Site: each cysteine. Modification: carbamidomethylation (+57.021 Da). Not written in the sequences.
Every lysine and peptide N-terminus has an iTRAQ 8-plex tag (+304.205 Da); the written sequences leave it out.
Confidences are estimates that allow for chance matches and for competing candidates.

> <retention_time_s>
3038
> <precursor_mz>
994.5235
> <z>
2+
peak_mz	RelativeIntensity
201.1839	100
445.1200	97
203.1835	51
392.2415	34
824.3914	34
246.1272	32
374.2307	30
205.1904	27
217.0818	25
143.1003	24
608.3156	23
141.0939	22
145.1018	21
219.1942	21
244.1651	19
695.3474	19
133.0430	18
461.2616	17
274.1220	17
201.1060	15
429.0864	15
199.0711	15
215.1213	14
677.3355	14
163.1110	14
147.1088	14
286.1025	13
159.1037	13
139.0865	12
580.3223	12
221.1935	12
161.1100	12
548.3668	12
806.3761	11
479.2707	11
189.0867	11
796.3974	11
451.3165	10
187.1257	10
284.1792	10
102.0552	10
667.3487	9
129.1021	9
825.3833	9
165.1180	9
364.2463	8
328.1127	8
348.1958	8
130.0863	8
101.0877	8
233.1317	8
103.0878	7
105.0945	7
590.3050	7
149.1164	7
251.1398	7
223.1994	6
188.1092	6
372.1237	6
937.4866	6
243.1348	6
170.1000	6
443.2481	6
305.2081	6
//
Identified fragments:
m/z 392.2415: b(1)
m/z 824.3914: b(5)
m/z 608.3156: b(3)
m/z 695.3474: b(4)
m/z 133.0430: immonium C(cam)
m/z 461.2616: b(2)-18
m/z 677.3355: b(4)-18
m/z 580.3223: a(3)
m/z 548.3668: y(2)
m/z 806.3761: b(5)-18
m/z 479.2707: b(2)
m/z 796.3974: a(5)
m/z 451.3165: y(1)
m/z 102.0552: immonium E
m/z 667.3487: a(4)
m/z 825.3833: b(5) isotope
m/z 364.2463: a(1)
m/z 590.3050: b(3)-18
m/z 305.2081: intact tag
Possible peptides:
- SSESELCIETPK - 99%
Mass error: -3.5 ppm
Intensity explained: 26%
Bonds covered: 7 of 11
Measured neutral mass: 1987.032 Da
Residues whose order the peaks leave open: L6-T10

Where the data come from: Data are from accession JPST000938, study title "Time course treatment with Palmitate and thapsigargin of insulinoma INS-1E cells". Sampled organism(s): Rattus rattus. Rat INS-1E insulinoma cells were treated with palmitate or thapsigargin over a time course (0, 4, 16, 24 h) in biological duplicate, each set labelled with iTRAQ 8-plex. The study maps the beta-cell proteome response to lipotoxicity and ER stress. Recorded for this sample: material: INS-1E insulinoma cells; strain: INS-1E. The protease here was trypsin. The fragmentation method was HCD, and the measurements were made on LTQ Orbitrap Velos.